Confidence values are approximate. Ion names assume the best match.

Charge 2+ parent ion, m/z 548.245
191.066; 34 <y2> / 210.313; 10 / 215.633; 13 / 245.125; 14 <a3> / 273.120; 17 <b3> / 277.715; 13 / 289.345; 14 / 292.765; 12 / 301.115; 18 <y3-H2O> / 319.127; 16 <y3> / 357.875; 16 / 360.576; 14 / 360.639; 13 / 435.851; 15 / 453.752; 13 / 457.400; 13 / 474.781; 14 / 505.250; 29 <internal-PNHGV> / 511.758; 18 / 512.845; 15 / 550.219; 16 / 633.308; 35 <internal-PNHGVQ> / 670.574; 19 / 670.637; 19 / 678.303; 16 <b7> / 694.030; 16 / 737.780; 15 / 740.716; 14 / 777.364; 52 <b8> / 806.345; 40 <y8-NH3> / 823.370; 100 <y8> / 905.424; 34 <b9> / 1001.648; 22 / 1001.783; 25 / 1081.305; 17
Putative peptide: SGQPNHGVQGD [more likely than not]

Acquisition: The origin of the sample is Saccharomyces cerevisiae. Experimental condition: material: affinity pull-down eluate. Proteolysis: trypsin. Measurements were performed with Orbitrap Fusion Lumos as the instrument. Note that fragments of known charge are reported as if singly charged.